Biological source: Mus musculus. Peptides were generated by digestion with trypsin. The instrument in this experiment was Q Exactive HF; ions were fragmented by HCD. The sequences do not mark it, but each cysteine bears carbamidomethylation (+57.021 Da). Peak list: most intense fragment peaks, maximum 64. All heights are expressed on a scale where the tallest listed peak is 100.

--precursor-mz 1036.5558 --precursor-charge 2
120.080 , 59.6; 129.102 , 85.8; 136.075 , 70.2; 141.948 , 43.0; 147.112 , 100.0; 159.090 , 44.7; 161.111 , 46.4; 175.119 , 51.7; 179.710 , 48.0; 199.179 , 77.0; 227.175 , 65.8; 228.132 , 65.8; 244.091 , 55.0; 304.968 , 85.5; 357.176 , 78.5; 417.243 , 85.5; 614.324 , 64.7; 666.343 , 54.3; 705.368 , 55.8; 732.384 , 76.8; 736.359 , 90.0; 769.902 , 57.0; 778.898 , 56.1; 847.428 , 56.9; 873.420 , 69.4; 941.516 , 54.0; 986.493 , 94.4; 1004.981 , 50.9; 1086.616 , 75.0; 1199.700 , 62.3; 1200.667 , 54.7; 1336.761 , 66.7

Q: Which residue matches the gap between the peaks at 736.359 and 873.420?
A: For a gap of 137.061, the match is histidine (H), with residue mass 137.059.

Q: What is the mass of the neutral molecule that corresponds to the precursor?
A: Using (m/z − 1.00728) × 2, the mass is 2071.097 Da.

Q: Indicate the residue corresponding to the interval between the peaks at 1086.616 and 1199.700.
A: Gap of 113.084 observed, consistent with residue mass 113.084 for leucine or isoleucine (L/I).

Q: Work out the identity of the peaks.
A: y1 at 147.112, y4 at 417.243, y7 at 732.384, y11 at 1086.616, y12 at 1199.700, y13 at 1336.761, b3 at 357.176, b6 at 736.359, b7 at 873.420, b8 at 986.493, b11++ at 614.324, b14++ at 778.898, y1-H2O at 129.102, b13-H2O++ at 705.368, b14-H2O++ at 769.902, VQ internal at 228.132, QD internal at 244.091

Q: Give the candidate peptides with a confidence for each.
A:
1. IQDLEHHLGLALSEVQAAK	0.99

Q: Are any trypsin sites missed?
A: Count: 0.

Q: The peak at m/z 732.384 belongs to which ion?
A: The peak at m/z 732.384 belongs to y7, i.e. the last 7 residues (SEVQAAK), charge 1+.

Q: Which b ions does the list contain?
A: b3, b6, b7, b8, b11 and b14.